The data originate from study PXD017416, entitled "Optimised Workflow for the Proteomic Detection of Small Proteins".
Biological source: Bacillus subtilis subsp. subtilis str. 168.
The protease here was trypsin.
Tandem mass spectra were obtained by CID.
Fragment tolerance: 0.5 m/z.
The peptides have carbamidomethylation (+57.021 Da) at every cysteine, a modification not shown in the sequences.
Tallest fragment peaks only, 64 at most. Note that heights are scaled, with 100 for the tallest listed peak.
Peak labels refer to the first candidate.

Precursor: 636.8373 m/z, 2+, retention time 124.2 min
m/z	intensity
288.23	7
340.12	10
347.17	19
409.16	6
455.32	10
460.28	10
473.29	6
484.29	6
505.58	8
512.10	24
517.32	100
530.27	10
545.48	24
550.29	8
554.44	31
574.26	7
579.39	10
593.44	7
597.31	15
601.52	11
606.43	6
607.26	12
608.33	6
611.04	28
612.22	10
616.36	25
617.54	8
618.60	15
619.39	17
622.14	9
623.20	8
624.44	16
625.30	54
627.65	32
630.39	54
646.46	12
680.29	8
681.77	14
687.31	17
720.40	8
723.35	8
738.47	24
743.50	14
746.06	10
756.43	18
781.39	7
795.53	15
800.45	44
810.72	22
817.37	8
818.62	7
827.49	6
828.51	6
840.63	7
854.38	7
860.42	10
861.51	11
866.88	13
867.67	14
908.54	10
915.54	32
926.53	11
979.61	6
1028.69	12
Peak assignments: 347.17 y3, 460.28 y4, 517.32 y5, 630.39 y6, 743.50 y7, 800.45 y8, 915.54 y9, 1028.69 y10, 473.29 b4, 530.27 b5, 756.43 b7, 926.53 b9, 340.12 b3-H2O, 625.30 b6-H2O, 738.47 b7-H2O, 908.54 b9-H2O, 979.61 b10-H2O, 627.65 precursor-H2O²⁺
Best match: EDLN(+0.98)GLLGLAEK
Certainty: 99%
Modifications: deamidation on N4
Elemental formula: C55H93N13O21
Mass error: -0.7 ppm
Matched intensity: 46%
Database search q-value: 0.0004
Protein: Ribonuclease PH (rph, P28619)
Residues: 213-224
Protein's organism: Bacillus subtilis
Neutral mass: 1271.660 Da
Order taken from the database: E1-D2, A10-K12